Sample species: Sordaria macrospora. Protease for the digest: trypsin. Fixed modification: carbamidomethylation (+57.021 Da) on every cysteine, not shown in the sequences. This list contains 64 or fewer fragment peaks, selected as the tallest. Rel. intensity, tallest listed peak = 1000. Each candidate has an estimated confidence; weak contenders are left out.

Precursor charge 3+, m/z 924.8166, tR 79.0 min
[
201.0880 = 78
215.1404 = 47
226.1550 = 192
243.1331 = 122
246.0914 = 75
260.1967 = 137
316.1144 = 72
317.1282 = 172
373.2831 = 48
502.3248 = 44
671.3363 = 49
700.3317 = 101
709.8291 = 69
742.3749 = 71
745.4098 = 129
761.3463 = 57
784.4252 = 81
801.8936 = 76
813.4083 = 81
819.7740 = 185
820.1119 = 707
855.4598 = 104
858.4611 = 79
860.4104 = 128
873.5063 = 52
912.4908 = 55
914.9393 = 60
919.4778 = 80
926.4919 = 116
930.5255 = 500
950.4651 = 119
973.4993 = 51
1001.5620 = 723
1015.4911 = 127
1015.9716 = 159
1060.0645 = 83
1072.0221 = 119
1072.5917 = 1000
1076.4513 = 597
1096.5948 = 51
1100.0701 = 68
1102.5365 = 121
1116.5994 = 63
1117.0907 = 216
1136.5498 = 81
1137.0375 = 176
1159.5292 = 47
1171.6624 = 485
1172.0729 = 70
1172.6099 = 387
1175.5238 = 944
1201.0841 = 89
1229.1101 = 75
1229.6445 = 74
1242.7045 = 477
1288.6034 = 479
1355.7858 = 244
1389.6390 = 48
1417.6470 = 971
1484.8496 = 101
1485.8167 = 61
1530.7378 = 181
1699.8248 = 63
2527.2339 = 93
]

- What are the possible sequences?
  AEDPKNYEEVIEIAVAAGKNEELIK (confident, 99%)

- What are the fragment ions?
  201.0880	b2+
215.1404	IE-CO internal
226.1550	PK internal
243.1331	IE internal
260.1967	y2+
316.1144	b3+
373.2831	y3+
502.3248	y4+
700.3317	b12-H2O++
745.4098	y6+
761.3463	PKNYEE internal
819.7740	y22+++
873.5063	y7+
930.5255	y8+
950.4651	b18++
1001.5620	y9+
1072.5917	y10+
1076.4513	b9+
1116.5994	y20++
1171.6624	y11+
1175.5238	b10+
1242.7045	y12+
1288.6034	b11+
1355.7858	y13+
1417.6470	b12+
1484.8496	y14+
1530.7378	b13+